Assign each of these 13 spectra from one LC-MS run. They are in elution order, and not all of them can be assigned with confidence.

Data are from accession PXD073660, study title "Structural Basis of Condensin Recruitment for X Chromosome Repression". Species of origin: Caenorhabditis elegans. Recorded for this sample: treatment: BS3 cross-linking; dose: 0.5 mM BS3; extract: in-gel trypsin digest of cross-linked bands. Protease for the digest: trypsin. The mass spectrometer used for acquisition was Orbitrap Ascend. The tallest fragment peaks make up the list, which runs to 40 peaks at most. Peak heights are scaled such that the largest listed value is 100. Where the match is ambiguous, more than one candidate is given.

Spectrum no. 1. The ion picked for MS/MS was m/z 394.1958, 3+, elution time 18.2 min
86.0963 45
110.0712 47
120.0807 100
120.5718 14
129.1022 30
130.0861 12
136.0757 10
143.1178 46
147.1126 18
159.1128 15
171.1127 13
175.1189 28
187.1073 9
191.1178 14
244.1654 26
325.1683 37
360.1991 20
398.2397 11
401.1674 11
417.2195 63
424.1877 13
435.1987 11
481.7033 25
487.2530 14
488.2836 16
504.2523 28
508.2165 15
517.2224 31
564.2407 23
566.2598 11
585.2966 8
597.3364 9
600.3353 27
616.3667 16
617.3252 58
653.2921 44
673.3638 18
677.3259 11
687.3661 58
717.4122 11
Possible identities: {"DS[Dehydrated]LHELSGGQR": "40%", "D[Dehydrated]SLHELSGGQR": "40%", "DSLHE[Dehydrated]LSGGQR": "5%"}
From protein: Mitotic chromosome and X-chromosome-associated protein mix-1 (mix-1, Q09591) | Precursor neutral mass: 1179.566 Da
Assignments for the first candidate:
| m/z | ion |
|---|---|
| 86.0963 | imm. L/I |
| 110.0712 | imm. H |
| 175.1189 | y1 |
| 360.1991 | y3 |
| 417.2195 | y4 |
| 435.1987 | b4 |
| 504.2523 | y5 |
| 564.2407 | b5 |
| 677.3259 | b6 |

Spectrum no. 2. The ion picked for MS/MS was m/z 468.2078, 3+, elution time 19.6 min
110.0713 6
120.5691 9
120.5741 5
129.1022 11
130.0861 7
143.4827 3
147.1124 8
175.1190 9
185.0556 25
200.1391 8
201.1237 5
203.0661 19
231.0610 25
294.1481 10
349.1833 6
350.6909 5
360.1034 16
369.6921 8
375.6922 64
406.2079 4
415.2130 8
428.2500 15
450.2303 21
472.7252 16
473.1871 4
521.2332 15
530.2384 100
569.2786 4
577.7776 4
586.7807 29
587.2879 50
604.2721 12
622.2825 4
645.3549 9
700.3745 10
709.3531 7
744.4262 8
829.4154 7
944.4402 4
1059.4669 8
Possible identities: {"DDIN[Deamidated]DEIHTSSR": "99%"}
Chemical formula: C55H87N17O26 | Error: +0.5 ppm | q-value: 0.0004 | From protein: Condensin complex subunit capg-1 (capg-1, G5EFJ4) | Precursor neutral mass: 1401.602 Da
Assignments:
| m/z | ion |
|---|---|
| 110.0713 | imm. H |
| 175.1190 | y1 |
| 203.0661 | a2 |
| 231.0610 | b2 |
| 294.1481 | y5 2+ |
| 349.1833 | y3 |
| 350.6909 | y6 2+ |
| 360.1034 | int N[Deamidated]DE |
| 406.2079 | y7-H2O 2+ |
| 415.2130 | y7 2+ |
| 450.2303 | y4 |
| 472.7252 | y8 2+ |
| 473.1871 | int IN[Deamidated]DE |
| 521.2332 | y9-H2O 2+ |
| 530.2384 | y9 2+ |
| 569.2786 | y5-H2O |
| 577.7776 | y10-H2O 2+ |
| 586.7807 | y10 2+ |
| 587.2879 | y5 |
| 700.3745 | y6 |
| 829.4154 | y7 |
| 944.4402 | y8 |
| 1059.4669 | y9 |

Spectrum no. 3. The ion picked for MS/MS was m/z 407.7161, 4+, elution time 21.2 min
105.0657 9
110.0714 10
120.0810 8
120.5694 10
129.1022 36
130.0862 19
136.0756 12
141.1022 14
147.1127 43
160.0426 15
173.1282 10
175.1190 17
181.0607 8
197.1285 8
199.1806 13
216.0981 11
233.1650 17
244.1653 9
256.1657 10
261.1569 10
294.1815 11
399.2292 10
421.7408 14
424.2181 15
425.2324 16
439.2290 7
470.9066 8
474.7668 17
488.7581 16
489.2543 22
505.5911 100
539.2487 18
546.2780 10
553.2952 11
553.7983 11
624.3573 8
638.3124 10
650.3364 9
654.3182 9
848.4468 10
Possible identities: {"LSQEHK[Carbamidomethyl]PLVDYNK": "25%", "LSQEH[Carbamidomethyl]KPLVDYNK": "25%", "[Carbamidomethyl]-LSQEHKPLVDYNK": "15%", "LSQE[Carbamidomethyl]HKPLVDYNK": "10%"}
Precursor neutral mass: 1626.835 Da
Assignments for the first candidate:
| m/z | ion |
|---|---|
| 110.0714 | imm. H |
| 129.1022 | y1-H2O |
| 130.0862 | y1-NH3 |
| 136.0756 | imm. Y |
| 147.1127 | y1 |
| 173.1282 | a2 |
| 216.0981 | int SQ |
| 261.1569 | y2 |
| 424.2181 | y3 |
| 439.2290 | b7 2+ |
| 505.5911 | y12 3+ |
| 539.2487 | y4 |
| 638.3124 | y5 |
| 650.3364 | y10 2+ |
| 848.4468 | y7 |

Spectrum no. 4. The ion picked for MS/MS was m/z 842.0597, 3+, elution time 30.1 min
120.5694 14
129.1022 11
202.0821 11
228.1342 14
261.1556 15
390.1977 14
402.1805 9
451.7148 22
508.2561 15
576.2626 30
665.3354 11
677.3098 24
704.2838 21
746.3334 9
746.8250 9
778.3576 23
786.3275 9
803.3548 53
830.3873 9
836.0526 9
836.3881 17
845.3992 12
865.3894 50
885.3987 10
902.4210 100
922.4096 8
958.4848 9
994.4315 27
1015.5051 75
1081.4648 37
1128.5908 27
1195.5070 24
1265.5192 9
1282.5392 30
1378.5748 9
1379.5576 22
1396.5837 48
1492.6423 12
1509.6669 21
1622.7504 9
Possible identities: {"SK[Carbamidomethyl]DSNDVVILNSNSESTTGEENK": "30%", "[Carbamidomethyl]-SKDSNDVVILNSNSESTTGEENK": "15%", "SKDSND[Carbamidomethyl]VVILNSNSESTTGEENK": "15%", "SKD[Carbamidomethyl]SNDVVILNSNSESTTGEENK": "15%"}
Precursor neutral mass: 2523.157 Da
Assignments for the first candidate:
| m/z | ion |
|---|---|
| 129.1022 | y1-H2O |
| 202.0821 | int SN |
| 228.1342 | int LN |
| 261.1556 | y2 |
| 390.1977 | y3 |
| 402.1805 | b7 2+ |
| 451.7148 | b8 2+ |
| 508.2561 | b9 2+ |
| 576.2626 | y5 |
| 665.3354 | b12 2+ |
| 677.3098 | y6 |
| 704.2838 | b6 |
| 746.3334 | y14-H2O 2+ |
| 746.8250 | y14-NH3 2+ |
| 778.3576 | y7 |
| 786.3275 | b7-NH3 |
| 803.3548 | b7 |
| 830.3873 | b15 2+ |
| 836.0526 | parent-H2O 3+ |
| 836.3881 | parent-NH3 3+ |
| 865.3894 | y8 |
| 885.3987 | b8-NH3 |
| 902.4210 | b8 |
| 994.4315 | y9 |
| 1015.5051 | b9 |
| 1081.4648 | y10 |
| 1128.5908 | b10 |
| 1195.5070 | y11 |
| 1265.5192 | y12-NH3 |
| 1282.5392 | y12 |
| 1378.5748 | y13-H2O |
| 1379.5576 | y13-NH3 |
| 1396.5837 | y13 |
| 1492.6423 | y14-NH3 |
| 1509.6669 | y14 |
| 1622.7504 | y15 |

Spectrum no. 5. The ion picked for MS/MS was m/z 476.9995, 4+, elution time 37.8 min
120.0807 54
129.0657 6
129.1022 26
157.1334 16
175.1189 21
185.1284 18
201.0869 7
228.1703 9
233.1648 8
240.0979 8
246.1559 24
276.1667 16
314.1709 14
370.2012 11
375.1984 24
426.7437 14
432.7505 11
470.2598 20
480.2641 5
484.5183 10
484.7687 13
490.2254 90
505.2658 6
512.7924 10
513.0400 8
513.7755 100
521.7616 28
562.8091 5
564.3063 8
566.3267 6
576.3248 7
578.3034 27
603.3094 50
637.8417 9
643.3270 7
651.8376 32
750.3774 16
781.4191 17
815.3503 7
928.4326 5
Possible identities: {"VKN[Deamidated]QKAEQDLFIDEAR": "45%", "VKNQ[Deamidated]KAEQDLFIDEAR": "25%", "VKNQKAEQ[Deamidated]DLFIDEAR": "25%"}
From protein: Condensin complex subunit dpy-26 (dpy-26, G5EGE9) | Precursor neutral mass: 1903.969 Da
Assignments for the first candidate:
| m/z | ion |
|---|---|
| 120.0807 | imm. F |
| 175.1189 | y1 |
| 201.0869 | int AE |
| 228.1703 | b2 |
| 246.1559 | y2 |
| 375.1984 | y3 |
| 490.2254 | y4 |
| 521.7616 | b9 2+ |
| 578.3034 | b10 2+ |
| 603.3094 | y5 |
| 643.3270 | b11-NH3 2+ |
| 651.8376 | b11 2+ |
| 750.3774 | y6 |
| 781.4191 | b7-H2O |

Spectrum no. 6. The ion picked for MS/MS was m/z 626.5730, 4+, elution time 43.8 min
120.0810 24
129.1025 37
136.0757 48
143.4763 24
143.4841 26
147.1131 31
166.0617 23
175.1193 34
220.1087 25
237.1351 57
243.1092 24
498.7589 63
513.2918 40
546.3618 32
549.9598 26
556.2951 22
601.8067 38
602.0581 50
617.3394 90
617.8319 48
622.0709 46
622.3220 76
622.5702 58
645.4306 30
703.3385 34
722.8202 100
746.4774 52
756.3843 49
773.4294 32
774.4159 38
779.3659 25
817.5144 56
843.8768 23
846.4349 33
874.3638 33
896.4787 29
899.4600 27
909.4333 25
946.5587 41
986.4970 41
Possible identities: {"VHSEEYEKNQAEIEATVK[Carbamidomethyl]TLK": "40%"}
Precursor neutral mass: 2502.263 Da
Assignments:
| m/z | ion |
|---|---|
| 129.1025 | y1-H2O |
| 136.0757 | imm. Y |
| 147.1131 | y1 |
| 237.1351 | b2 |
| 243.1092 | int NQ |
| 546.3618 | y4 |
| 601.8067 | y20 4+ |
| 602.0581 | y20 4+ M+1 |
| 622.0709 | parent-H2O 4+ |
| 622.3220 | parent-NH3 4+ |
| 622.5702 | parent-NH3 4+ M+1 |
| 645.4306 | y5 |
| 722.8202 | b12 2+ |
| 746.4774 | y6 |
| 756.3843 | y19 3+ |
| 779.3659 | b13 2+ |
| 817.5144 | y7 |
| 874.3638 | b7 |
| 946.5587 | y8 |

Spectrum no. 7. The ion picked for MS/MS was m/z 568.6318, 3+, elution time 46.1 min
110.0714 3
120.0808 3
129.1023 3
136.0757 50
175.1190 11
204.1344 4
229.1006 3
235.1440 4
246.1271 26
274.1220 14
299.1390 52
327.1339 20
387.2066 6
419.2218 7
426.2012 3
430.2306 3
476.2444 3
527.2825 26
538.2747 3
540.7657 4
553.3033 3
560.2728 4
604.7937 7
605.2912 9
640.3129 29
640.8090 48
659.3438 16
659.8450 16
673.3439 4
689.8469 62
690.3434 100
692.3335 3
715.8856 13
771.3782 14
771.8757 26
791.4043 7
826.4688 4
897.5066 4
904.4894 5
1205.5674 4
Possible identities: {"C[Carbamidomethyl]LLPDAHASLVPPEGK": "99%"}
Chemical formula: C75H122N20O23S | Error: +1.4 ppm | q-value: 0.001 | From protein: Mitotic chromosome and X-chromosome-associated protein mix-1 (mix-1, Q09591) | Precursor neutral mass: 1702.874 Da
Assignments:
| m/z | ion |
|---|---|
| 110.0714 | imm. H |
| 129.1023 | y1-H2O |
| 204.1344 | y2 |
| 246.1271 | a2 |
| 274.1220 | b2 |
| 387.2066 | b3 |
| 430.2306 | y4 |
| 527.2825 | y5 |
| 553.3033 | y11 2+ |
| 659.3438 | y13 2+ |
| 659.8450 | y13 2+ M+1 |
| 715.8856 | y14 2+ |
| 826.4688 | y8 |
| 897.5066 | y9 |

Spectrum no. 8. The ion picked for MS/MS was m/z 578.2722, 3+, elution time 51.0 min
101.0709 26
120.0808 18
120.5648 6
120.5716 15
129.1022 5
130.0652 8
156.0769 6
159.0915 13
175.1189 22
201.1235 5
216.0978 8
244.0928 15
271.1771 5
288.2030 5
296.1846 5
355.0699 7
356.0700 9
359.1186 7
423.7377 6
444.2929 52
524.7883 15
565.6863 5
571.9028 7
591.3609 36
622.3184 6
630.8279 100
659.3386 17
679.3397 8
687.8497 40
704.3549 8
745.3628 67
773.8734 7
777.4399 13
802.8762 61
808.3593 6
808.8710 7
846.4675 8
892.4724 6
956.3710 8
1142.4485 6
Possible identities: {"[Carbamidomethyl]-ADDNPDRDWFGVIR": "80%"}
Precursor neutral mass: 1731.795 Da
Assignments:
| m/z | ion |
|---|---|
| 101.0709 | a1 |
| 120.0808 | imm. F |
| 159.0915 | imm. W |
| 175.1189 | y1 |
| 216.0978 | a2 |
| 244.0928 | b2 |
| 271.1771 | y2-NH3 |
| 288.2030 | y2 |
| 296.1846 | y5 2+ |
| 359.1186 | b3 |
| 444.2929 | y4 |
| 524.7883 | y8 2+ |
| 591.3609 | y5 |
| 622.3184 | y10-NH3 2+ |
| 630.8279 | y10 2+ |
| 679.3397 | y11-NH3 2+ |
| 687.8497 | y11 2+ |
| 745.3628 | y12 2+ |
| 777.4399 | y6 |
| 802.8762 | y13 2+ |
| 892.4724 | y7 |
| 956.3710 | b8 |
| 1142.4485 | b9 |

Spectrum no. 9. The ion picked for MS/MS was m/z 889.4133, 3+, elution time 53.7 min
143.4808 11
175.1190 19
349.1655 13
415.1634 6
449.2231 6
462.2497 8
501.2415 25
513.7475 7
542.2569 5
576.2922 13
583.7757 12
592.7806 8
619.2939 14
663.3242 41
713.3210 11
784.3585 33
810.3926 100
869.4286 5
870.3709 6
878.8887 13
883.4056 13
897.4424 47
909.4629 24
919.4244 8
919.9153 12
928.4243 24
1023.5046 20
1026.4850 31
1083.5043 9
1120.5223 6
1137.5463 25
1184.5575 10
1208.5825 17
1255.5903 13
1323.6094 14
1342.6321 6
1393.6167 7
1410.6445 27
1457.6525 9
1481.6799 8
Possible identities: {"RTQDPDAIEGTASDANNVFS[Formyl]NLM[Oxidation]R": "85%"}
Chemical formula: C108H172N34O43S | Error: +5.3 ppm | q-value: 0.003 | From protein: Condensin complex subunit dpy-26 (dpy-26, G5EGE9) | Precursor neutral mass: 2665.218 Da
Assignments:
| m/z | ion |
|---|---|
| 175.1190 | y1 |
| 449.2231 | b8 2+ |
| 501.2415 | b4 |
| 513.7475 | b9 2+ |
| 542.2569 | b10 2+ |
| 583.7757 | b11-H2O 2+ |
| 592.7806 | b11 2+ |
| 619.2939 | b12-H2O 2+ |
| 713.3210 | b6 |
| 784.3585 | b7 |
| 870.3709 | b17-NH3 2+ |
| 878.8887 | b17 2+ |
| 883.4056 | parent-H2O 3+ |
| 897.4424 | b8 |
| 919.4244 | b18-H2O 2+ |
| 919.9153 | b18-NH3 2+ |
| 928.4243 | b18 2+ |
| 1026.4850 | b9 |
| 1083.5043 | b10 |
| 1120.5223 | y9-H2O |
| 1184.5575 | b11 |
| 1255.5903 | b12 |
| 1342.6321 | b13 |
| 1393.6167 | y12-H2O |
| 1457.6525 | b14 |

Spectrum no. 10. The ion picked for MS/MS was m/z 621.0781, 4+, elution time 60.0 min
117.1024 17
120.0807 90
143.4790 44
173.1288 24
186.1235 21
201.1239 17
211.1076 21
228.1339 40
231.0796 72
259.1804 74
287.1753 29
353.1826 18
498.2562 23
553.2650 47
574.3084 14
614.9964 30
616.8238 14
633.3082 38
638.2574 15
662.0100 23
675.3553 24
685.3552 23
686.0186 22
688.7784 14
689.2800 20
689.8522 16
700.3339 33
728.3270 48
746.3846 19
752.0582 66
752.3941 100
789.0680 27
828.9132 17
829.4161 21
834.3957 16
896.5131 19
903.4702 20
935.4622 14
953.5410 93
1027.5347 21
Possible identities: {"VQSLAINVHDLM[Oxidation]LQDITHVYR": "85%", "VQSLAINVH[Oxidation]DLMLQDITHVYR": "5%"}
Chemical formula: C109H177N31O33S | Error: -0.5 ppm | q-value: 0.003 | From protein: Condensin complex subunit 1 (dpy-28, Q9U2M1) | Precursor neutral mass: 2480.283 Da
Assignments for the first candidate:
| m/z | ion |
|---|---|
| 211.1076 | b2-NH3 |
| 228.1339 | b2 |
| 287.1753 | a3 |
| 574.3084 | y4 |
| 616.8238 | parent-NH3 4+ |
| 675.3553 | y5 |
| 685.3552 | y17 3+ |
| 752.0582 | y19 3+ |
| 752.3941 | y19 3+ M+1 |
| 828.9132 | y13 2+ |
| 829.4161 | y13 2+ M+1 |
| 903.4702 | y7 |
| 935.4622 | y15 2+ |
| 1027.5347 | y17 2+ |

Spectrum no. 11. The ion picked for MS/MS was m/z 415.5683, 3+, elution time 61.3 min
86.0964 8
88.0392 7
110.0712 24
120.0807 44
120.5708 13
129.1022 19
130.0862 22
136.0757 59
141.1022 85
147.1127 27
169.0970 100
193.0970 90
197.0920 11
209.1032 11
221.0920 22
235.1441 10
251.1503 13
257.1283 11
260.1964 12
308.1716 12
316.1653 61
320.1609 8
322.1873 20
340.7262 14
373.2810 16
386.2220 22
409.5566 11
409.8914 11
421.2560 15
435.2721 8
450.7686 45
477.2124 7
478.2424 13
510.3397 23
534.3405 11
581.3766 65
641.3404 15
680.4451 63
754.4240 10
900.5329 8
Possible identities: {"M[Oxidation]SAAKSAAHILK with an M+1 precursor": "85%"}
Chemical formula: C53H94N16O16S | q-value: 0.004 | Precursor neutral mass: 1243.683 Da (M+1 peak)
Assignments:
| m/z | ion |
|---|---|
| 86.0964 | imm. L/I |
| 110.0712 | imm. H |
| 129.1022 | y1-H2O |
| 130.0862 | y1-NH3 |
| 147.1127 | y1 |
| 260.1964 | y2 |
| 373.2810 | y3 |
| 409.5566 | parent-NH3 3+ |
| 409.8914 | parent-NH3 3+ M+1 |
| 510.3397 | y4 |
| 581.3766 | y5 |

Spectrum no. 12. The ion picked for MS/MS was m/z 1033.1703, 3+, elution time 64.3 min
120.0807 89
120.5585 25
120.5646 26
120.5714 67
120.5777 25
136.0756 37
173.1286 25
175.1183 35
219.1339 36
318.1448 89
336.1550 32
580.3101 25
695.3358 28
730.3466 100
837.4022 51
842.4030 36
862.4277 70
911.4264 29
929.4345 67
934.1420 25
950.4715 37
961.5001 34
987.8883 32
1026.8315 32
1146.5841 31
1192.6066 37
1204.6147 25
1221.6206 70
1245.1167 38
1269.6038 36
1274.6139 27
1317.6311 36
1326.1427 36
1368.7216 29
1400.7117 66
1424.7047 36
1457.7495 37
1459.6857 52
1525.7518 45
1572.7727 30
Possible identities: {"HTDILDFSPTFNAITGYNGSGKSNILDSI": "90%"}
Chemical formula: C137H209N35O47 | Error: -4.8 ppm | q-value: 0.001 | From protein: Mitotic chromosome and X-chromosome-associated protein mix-1 (mix-1, Q09591) | Precursor neutral mass: 3096.489 Da
Assignments:
| m/z | ion |
|---|---|
| 120.0807 | imm. F |
| 136.0756 | imm. Y |
| 219.1339 | y2 |
| 580.3101 | b5 |
| 695.3358 | b6 |
| 730.3466 | b13 2+ |
| 842.4030 | b7 |
| 911.4264 | b8-H2O |
| 929.4345 | b8 |
| 1204.6147 | y12 |
| 1269.6038 | b24 2+ |
| 1274.6139 | b11 |
| 1317.6311 | b25-NH3 2+ |
| 1326.1427 | b25 2+ |
| 1424.7047 | y14 |
| 1459.6857 | b13 |
| 1525.7518 | y15 |
| 1572.7727 | b14 |

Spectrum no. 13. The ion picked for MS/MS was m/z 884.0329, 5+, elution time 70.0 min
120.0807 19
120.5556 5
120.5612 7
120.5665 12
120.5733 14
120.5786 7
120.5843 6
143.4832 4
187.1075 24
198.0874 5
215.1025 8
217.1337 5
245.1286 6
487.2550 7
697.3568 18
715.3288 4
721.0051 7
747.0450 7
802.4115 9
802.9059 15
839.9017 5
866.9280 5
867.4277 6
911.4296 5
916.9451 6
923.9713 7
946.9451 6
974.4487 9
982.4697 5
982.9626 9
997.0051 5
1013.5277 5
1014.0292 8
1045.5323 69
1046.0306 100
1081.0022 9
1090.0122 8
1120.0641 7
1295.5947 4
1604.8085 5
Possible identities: {"DVANC[Carbamidomethyl]LFTALSHSYLEAANTFPFIEPLVTLM[Oxidation]KEN[Deamidated]GEGSGR": "60%", "DVANC[Carbamidomethyl]LFTALSHSYLEAANTFPFIEPLVTLM[Oxidation]KENGEGSGR with an M+1 precursor": "30%"}
From protein: Condensin complex subunit 1 (dpy-28, Q9U2M1) | Precursor neutral mass: 4415.128 Da
Assignments for the first candidate:
| m/z | ion |
|---|---|
| 120.0807 | imm. F |
| 187.1075 | a2 |
| 215.1025 | b2 |
| 217.1337 | int FP-CO |
| 245.1286 | int FP |
| 487.2550 | int PFIE |
| 802.9059 | y15 2+ |
| 867.4277 | y16 2+ |
| 911.4296 | b16 2+ |
| 923.9713 | y17 2+ |
| 946.9451 | b17 2+ |
| 974.4487 | b9-H2O |
| 982.4697 | b18 2+ |
| 982.9626 | b18 2+ M+1 |
| 1014.0292 | y19-CH4SO 2+ |
| 1046.0306 | y19 2+ |
| 1081.0022 | b20-H2O 2+ |
| 1090.0122 | b20 2+ |
| 1295.5947 | y12 |
| 1604.8085 | y15 |